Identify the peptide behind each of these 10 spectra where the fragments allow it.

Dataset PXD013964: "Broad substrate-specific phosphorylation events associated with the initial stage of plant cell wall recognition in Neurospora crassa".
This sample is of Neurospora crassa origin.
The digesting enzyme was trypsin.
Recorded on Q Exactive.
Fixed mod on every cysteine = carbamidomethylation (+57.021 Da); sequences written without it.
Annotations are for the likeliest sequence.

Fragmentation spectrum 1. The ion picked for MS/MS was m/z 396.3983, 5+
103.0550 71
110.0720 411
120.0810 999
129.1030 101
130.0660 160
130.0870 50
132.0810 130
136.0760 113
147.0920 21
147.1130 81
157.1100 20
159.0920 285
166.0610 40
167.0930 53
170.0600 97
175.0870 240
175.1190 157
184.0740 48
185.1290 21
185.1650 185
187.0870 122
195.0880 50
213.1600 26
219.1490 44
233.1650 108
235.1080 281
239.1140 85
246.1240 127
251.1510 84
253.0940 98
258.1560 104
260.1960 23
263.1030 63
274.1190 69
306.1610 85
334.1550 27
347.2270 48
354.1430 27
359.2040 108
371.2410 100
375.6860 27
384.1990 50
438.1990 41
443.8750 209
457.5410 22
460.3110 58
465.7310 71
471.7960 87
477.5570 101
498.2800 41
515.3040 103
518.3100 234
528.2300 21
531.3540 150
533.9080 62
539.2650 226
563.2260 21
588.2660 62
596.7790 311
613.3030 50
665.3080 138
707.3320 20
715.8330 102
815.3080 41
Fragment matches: y(1) +R = 175.1190 | y(3) +PS = 359.2040 | y(4) +R = 515.3040 | y(4)++ = 258.1560 | y(6)++ +HD = 384.1990 | y(7)++ +Y = 465.7310 | y(8)++ +F = 539.2650 | y(9)++ +D = 596.7790 | y(10)++ +H = 665.3080 | y(10)+++ = 443.8750 | y(11)++ +T = 715.8330 | y(11)+++ = 477.5570 | b(2) +VL = 213.1600 | y(1)-H2O = 157.1100 | y(4)-NH3 = 498.2800 | y(5)-NH3 = 613.3030 | y(6)-NH3++ = 375.6860 | y(9)-NH3++ = 588.2660 | a(2) = 185.1650 | internal DF-CO = 235.1080 | internal TH = 239.1140 | internal HD = 253.0940 | internal DF = 263.1030 | internal FW-CO = 306.1610 | internal FW = 334.1550 | internal THD = 354.1430 | internal HDFY = 563.2260 | Imm-H = 110.0720 | Imm-F = 120.0810 | Imm-Y = 136.0760 | Imm-W = 159.0920
Candidates:
#1 VLFWTHDFYHDRPSR at M+2	99%

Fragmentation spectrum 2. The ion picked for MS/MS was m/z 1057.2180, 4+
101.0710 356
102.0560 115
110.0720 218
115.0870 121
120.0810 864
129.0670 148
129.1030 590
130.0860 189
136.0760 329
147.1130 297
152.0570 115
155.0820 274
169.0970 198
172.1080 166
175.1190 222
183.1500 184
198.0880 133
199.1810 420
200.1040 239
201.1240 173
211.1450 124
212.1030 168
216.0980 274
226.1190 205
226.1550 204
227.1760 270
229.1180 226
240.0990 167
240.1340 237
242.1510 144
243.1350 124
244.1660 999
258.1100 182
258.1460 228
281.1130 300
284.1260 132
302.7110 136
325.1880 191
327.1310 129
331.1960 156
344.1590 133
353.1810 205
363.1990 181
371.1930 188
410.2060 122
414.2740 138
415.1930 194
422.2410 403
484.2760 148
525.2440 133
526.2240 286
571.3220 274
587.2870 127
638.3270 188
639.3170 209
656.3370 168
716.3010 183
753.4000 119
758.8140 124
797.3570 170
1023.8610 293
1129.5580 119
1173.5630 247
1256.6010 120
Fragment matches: y(1) +K = 147.1130 | y(2) +P = 244.1660 | y(7) = 797.3570 | y(13)++ = 716.3010 | b(2) +QA = 200.1040 | b(4) +SQ = 415.1930 | b(6) +QL = 656.3370 | b(7) +P = 753.4000 | y(1)-H2O = 129.1030 | y(1)-NH3 = 130.0860 | y(2)-H2O = 226.1550 | b(5)-H2O = 525.2440 | b(5)-NH3 = 526.2240 | b(6)-H2O = 638.3270 | b(6)-NH3 = 639.3170 | a(1) = 101.0710 | a(2) = 172.1080 | internal APA = 240.1340 | internal PIN = 325.1880 | internal SQQ = 344.1590 | internal PPIN = 422.2410 | Imm-H = 110.0720 | Imm-Y = 136.0760
Candidates:
#1 QASQQLPPINPY[Phospho]APAQHDHSYPNSAISSTMDGSYMDPK at M+2	15%
#2 QASQQLPPINPYAPAQHDHSY[Phospho]PNSAISSTMDGSYMDPK at M+2	15%
#3 QASQQLPPINPYAPAQHDHSYPNSAISS[Phospho]TMDGSYMDPK at M+2	5%
#4 QASQQLPPINPYAPAQHDHSYPNSAISST[Phospho]MDGSYMDPK at M+2	5%
#5 something unlisted	60%
Too few site-determining ions to place the modification firmly.

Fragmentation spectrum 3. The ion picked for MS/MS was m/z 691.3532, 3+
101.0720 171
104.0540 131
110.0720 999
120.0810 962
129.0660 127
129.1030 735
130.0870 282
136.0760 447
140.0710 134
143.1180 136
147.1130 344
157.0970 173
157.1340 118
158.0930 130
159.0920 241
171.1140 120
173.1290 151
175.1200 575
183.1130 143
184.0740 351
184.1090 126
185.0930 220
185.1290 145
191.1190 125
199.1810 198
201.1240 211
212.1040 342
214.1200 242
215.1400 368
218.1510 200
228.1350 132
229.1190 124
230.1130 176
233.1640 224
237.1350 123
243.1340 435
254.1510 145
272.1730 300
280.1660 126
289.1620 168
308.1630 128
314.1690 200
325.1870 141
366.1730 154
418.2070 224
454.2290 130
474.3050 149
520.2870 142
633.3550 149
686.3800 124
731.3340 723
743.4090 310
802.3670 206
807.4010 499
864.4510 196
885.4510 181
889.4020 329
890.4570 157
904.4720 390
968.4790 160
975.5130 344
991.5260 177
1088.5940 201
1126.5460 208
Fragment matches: y(1) +R = 175.1200 | y(2) +N = 289.1620 | y(3) +E = 418.2070 | y(6) +PTD = 731.3340 | y(6)++ = 366.1730 | y(7) +A = 802.3670 | y(8) +S = 889.4020 | b(8) = 885.4510 | y(1)-NH3 = 158.0930 | a(2) = 199.1810 | Imm-Q = 101.0720 | Imm-M = 104.0540
Candidates:
#1 LLQDQMGVLALSAPTDENR at M+1	90%

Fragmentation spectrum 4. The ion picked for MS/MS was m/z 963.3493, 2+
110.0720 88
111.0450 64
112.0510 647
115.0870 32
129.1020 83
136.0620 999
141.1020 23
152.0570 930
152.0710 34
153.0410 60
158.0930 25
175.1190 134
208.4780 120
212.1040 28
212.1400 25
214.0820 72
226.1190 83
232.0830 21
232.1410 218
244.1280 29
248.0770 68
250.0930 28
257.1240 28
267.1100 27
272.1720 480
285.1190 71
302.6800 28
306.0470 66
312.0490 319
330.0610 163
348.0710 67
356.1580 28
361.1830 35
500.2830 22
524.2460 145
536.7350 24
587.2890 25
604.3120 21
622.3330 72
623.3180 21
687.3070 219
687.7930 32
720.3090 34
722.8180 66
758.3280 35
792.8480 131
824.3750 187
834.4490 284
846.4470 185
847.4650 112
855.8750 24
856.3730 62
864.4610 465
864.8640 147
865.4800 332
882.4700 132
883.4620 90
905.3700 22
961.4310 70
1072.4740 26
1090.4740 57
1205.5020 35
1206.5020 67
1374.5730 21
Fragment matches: y(1) +R = 175.1190 | y(2) +G = 232.1410 | y(3) +E = 361.1830 | y(4) +Y = 524.2460 | y(5) +Y = 687.3070 | y(6) +H = 824.3750 | y(7) +H = 961.4310 | y(8) +E = 1090.4740 | y(9) +D = 1205.5020 | y(1)-NH3 = 158.0930 | y(8)-H2O = 1072.4740 | y(8)-H2O++ = 536.7350 | y(12)-H3PO4++ = 722.8180 | y(13)-H3PO4++ = 758.3280 | b(3)-H3PO4 = 214.0820 | b(4)-H3PO4 = 285.1190 | b(5)-H3PO4 = 356.1580 | Imm-H = 110.0720 | y(9) isotope = 1206.5020
Candidates:
#1 SGS[Phospho]AAS[Phospho]VDEHHYYEGR at M+1	60%
#2 S[Phospho]GSAAS[Phospho]VDEHHYYEGR at M+1	40%
Too few site-determining ions to place the modification firmly.

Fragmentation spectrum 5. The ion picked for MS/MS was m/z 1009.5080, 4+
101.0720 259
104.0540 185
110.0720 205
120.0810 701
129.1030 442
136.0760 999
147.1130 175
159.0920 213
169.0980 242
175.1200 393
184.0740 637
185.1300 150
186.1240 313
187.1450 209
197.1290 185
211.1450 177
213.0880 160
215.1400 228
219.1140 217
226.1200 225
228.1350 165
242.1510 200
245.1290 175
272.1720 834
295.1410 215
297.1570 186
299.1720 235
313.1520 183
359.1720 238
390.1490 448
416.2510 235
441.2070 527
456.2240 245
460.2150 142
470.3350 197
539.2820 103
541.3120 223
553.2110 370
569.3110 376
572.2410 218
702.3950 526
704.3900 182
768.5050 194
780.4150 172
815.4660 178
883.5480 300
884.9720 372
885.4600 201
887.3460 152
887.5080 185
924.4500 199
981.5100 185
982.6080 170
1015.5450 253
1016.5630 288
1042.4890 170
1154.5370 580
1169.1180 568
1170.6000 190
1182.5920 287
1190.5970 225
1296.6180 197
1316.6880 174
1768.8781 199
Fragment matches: y(1) +K = 147.1130 | y(7) = 768.5050 | y(8) +D = 883.5480 | y(9) +V = 982.6080 | y(16)++ = 884.9720 | y(21)++ = 1169.1180 | b(3) +GAL = 242.1510 | y(1)-H2O = 129.1030 | a(2) = 101.0720 | internal PSQ-H2O = 295.1410 | internal PSQ = 313.1520 | internal PFN = 359.1720 | internal PPFN = 456.2240 | internal PPFNI = 569.3110 | internal PDIDM = 572.2410 | Imm-M = 104.0540 | Imm-F = 120.0810 | Imm-Y = 136.0760
Candidates:
#1 GALPAYPDIDMIPSQQPPFNIPGTCEELVDAVVRPVK at M+1	30%
#2 GALPAYPDIDMIPSQ[Deamidated]QPPFNIPGTCEELVDAVVRPVK	15%
#3 GALPAYPDIDMIPSQQ[Deamidated]PPFNIPGTCEELVDAVVRPVK	15%
#4 something unlisted	40%
The extra dalton could be deamidation or an isotope peak.

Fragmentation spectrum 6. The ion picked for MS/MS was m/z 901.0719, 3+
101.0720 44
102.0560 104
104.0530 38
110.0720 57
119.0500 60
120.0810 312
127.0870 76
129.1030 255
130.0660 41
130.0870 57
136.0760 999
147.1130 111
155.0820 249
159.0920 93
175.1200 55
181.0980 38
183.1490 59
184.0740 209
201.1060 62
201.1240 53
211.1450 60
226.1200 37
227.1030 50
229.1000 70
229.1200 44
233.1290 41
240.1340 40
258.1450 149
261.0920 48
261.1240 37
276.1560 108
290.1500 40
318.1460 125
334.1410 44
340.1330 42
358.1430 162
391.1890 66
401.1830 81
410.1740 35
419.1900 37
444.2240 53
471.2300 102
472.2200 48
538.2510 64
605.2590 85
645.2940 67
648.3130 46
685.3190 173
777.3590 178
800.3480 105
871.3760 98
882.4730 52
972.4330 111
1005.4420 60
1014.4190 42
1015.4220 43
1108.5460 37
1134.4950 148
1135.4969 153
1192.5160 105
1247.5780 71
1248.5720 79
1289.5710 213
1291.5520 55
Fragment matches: y(1) +K = 147.1130 | y(2) +E = 276.1560 | y(4) +FD = 538.2510 | y(5) +F = 685.3190 | y(6) +D = 800.3480 | y(8) +TA = 972.4330 | y(9) +Y = 1135.4969 | y(10) +G = 1192.5160 | y(11) +P = 1289.5710 | y(11)++ = 645.2940 | b(3) +KWE = 444.2240 | b(5) +GF = 648.3130 | b(6) +E = 777.3590 | b(9) +PME = 1134.4950 | b(10) +L = 1247.5780 | y(1)-H2O = 129.1030 | y(1)-NH3 = 130.0870 | y(2)-H2O = 258.1450 | y(2)-NH3++ = 130.0660 | internal PG-CO = 127.0870 | internal PG = 155.0820 | internal PM-CO = 201.1060 | internal EP = 227.1030 | internal PM = 229.1000 | internal YP-CO = 233.1290 | internal ME = 261.0920 | internal YP = 261.1240 | internal YPG = 318.1460 | internal EGF = 334.1410 | internal EPM-H2O = 340.1330 | internal EPM = 358.1430 | internal DFF = 410.1740 | internal PGYT = 419.1900 | internal PMEL = 471.2300 | internal PGYTAD = 605.2590 | Imm-E = 102.0560 | Imm-M = 104.0530 | Imm-F = 120.0810 | Imm-Y = 136.0760 | Imm-W = 159.0920 | b(10) isotope = 1248.5720
Candidates:
#1 KWEGFEPMELYPGYTADFFDEK at M+2	99%

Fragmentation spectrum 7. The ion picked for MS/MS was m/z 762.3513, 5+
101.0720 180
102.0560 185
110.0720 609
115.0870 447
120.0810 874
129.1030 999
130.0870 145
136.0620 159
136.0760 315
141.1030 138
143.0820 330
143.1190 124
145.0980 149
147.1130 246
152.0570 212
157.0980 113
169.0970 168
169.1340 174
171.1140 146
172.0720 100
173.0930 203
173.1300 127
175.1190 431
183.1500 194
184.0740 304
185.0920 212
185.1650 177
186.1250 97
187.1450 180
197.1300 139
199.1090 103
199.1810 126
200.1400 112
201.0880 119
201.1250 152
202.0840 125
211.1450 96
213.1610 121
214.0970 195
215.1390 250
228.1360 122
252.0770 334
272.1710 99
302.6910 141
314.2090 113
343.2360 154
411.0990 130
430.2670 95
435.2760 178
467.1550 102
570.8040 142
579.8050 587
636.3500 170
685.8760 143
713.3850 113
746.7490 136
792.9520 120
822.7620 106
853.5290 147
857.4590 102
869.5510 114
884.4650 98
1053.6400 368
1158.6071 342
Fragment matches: y(1) +K = 147.1130 | y(3) +PV = 343.2360 | y(4) +S = 430.2670 | y(11) = 1158.6071 | y(11)++ = 579.8050 | y(12)++ +L = 636.3500 | y(13)++ +V = 685.8760 | y(15)++ +TI = 792.9520 | y(16)++ +E = 857.4590 | b(2) +AA = 143.0820 | y(1)-H2O = 129.1030 | y(1)-NH3 = 130.0870 | y(11)-H2O++ = 570.8040 | y(17)-NH3++ = 884.4650 | a(2) = 115.0870 | internal TIV = 314.2090 | Imm-E = 102.0560 | Imm-H = 110.0720
Candidates:
#1 AASNIEDHDDS[Phospho]LTAEGNSDAETIVLPGKDGHHSPVK at M+1	35%
#2 AAS[Phospho]NIEDHDDSLTAEGNSDAETIVLPGKDGHHSPVK at M+1	30%
#3 AASNIEDHDDSLT[Phospho]AEGNSDAETIVLPGKDGHHSPVK at M+1	10%
#4 AASNIEDHDDSLTAEGNS[Phospho]DAETIVLPGKDGHHSPVK at M+1	10%
#5 something unlisted	15%
Too few site-determining ions to place the modification firmly.

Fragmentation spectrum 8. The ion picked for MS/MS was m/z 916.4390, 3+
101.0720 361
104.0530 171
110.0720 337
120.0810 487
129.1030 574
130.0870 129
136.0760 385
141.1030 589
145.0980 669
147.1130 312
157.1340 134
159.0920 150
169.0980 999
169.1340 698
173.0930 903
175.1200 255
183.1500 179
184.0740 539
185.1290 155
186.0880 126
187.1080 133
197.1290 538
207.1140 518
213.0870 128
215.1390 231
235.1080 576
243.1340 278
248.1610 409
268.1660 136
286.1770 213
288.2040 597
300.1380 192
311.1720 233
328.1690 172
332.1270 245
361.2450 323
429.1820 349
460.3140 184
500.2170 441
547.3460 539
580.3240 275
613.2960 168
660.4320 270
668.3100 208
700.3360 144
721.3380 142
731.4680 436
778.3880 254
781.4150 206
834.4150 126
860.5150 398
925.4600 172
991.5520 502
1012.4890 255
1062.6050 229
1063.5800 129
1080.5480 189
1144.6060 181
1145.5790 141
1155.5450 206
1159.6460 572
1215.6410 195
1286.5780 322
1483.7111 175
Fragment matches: y(1) +K = 147.1130 | y(2) +T = 248.1610 | y(3) +L = 361.2450 | y(4) +V = 460.3140 | y(5) +S = 547.3460 | y(6) +I = 660.4320 | y(7) +A = 731.4680 | y(8) +E = 860.5150 | y(9) +M = 991.5520 | y(11) +PA = 1159.6460 | y(11)++ = 580.3240 | b(2) +TA = 173.0930 | b(3) +L = 286.1770 | y(1)-H2O = 129.1030 | y(1)-NH3 = 130.0870 | b(3)-H2O = 268.1660 | a(2) = 145.0980 | internal PAM = 300.1380 | internal AME = 332.1270 | internal Q[Deamidated]PAM = 429.1820 | internal PAMEA = 500.2170 | Imm-M = 104.0530 | Imm-H = 110.0720 | Imm-F = 120.0810
Candidates:
#1 TALETLFHEDEDGQ[Deamidated]PAMEAISVLTK at M+1	45%
#2 TALETLFHEDEDGQPAMEAISVLTK at M+2	40%
The extra dalton could be deamidation or an isotope peak.

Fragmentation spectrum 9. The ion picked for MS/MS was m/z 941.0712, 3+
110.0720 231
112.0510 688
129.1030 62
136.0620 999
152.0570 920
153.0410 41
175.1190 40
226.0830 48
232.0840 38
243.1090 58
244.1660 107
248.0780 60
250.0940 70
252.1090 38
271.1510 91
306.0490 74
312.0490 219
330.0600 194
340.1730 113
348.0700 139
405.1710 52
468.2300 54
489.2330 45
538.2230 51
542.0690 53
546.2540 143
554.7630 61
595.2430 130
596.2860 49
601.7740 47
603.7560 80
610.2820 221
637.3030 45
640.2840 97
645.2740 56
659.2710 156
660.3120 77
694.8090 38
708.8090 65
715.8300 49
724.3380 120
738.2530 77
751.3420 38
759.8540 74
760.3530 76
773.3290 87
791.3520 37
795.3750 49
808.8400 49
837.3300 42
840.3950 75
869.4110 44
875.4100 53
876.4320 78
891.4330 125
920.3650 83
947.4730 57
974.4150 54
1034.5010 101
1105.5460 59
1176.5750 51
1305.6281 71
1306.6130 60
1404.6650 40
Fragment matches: y(2) +PK = 244.1660 | y(5) +PHS[Phospho] = 645.2740 | y(9) = 974.4150 | b(2) +RN = 271.1510 | b(6) = 738.2530 | b(7) +V = 837.3300 | b(9)++ +TH = 538.2230 | b(10)++ +N = 595.2430 | b(11)++ +Q = 659.2710 | b(12)++ +V = 708.8090 | b(13)++ +E = 773.3290 | b(14)++ +A = 808.8400 | y(1)-H2O = 129.1030 | y(9)-H3PO4 = 876.4320 | y(10)-H3PO4 = 947.4730 | y(11)-H3PO4 = 1034.5010 | y(12)-H3PO4 = 1105.5460 | y(13)-H3PO4 = 1176.5750 | y(14)-H3PO4 = 1305.6281 | y(15)-H3PO4 = 1404.6650 | b(3)-H3PO4 = 340.1730 | b(4)-H3PO4 = 468.2300 | b(6)-H3PO4 = 640.2840 | b(8)-H3PO4 = 840.3950 | b(8)-H2O = 920.3650 | b(9)-H3PO4++ = 489.2330 | b(10)-H3PO4++ = 546.2540 | b(11)-H3PO4++ = 610.2820 | b(13)-H3PO4++ = 724.3380 | b(14)-H3PO4++ = 759.8540 | b(15)-H3PO4++ = 795.3750 | Imm-H = 110.0720 | b(14)-H3PO4++ isotope = 760.3530
Candidates:
#1 RNS[Phospho]QGDVTHNQVEAASAGQSGPHS[Phospho]PK at M+2	95%

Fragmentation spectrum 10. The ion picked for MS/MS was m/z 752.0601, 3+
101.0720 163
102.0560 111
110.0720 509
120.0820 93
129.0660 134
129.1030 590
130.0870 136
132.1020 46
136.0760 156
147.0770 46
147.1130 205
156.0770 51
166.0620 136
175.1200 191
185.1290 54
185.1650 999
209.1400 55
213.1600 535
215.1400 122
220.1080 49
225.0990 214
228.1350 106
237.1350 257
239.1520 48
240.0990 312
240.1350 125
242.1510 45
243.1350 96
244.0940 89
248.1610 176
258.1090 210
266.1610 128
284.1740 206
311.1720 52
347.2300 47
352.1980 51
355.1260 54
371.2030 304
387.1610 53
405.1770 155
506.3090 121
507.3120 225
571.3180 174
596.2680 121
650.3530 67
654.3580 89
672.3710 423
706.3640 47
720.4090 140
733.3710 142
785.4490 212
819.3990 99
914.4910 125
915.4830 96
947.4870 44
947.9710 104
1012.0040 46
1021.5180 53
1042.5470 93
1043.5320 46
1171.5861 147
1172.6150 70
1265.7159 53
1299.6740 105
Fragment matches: y(1) +K = 147.1130 | y(2) +H = 284.1740 | y(3) +S = 371.2030 | y(5) +SL = 571.3180 | y(6) +T = 672.3710 | y(7) +I = 785.4490 | y(8) +E = 914.4910 | y(9) +Q = 1042.5470 | y(10) +E = 1171.5861 | y(11) +K = 1299.6740 | y(11)++ = 650.3530 | b(2) +VL = 213.1600 | y(1)-H2O = 129.1030 | y(1)-NH3 = 130.0870 | y(2)-H2O = 266.1610 | y(6)-H2O = 654.3580 | y(16)-H2O++ = 947.4870 | y(16)-NH3++ = 947.9710 | y(17)-H2O++ = 1012.0040 | a(2) = 185.1650 | internal IT = 215.1400 | internal SH = 225.0990 | internal NL = 228.1350 | internal EQ-H2O = 240.0990 | internal LQ = 242.1510 | internal LE = 243.1350 | internal EN = 244.0940 | internal EQ = 258.1090 | Imm-Q = 101.0720 | Imm-E = 102.0560 | Imm-H = 110.0720
Candidates:
#1 VLEQENLQKEQEITSLSHK at M+1	50%
#2 VLEQEN[Deamidated]LQKEQEITSLSHK	15%
#3 VLEQ[Deamidated]ENLQKEQEITSLSHK	10%
#4 VLEQENLQ[Deamidated]KEQEITSLSHK	10%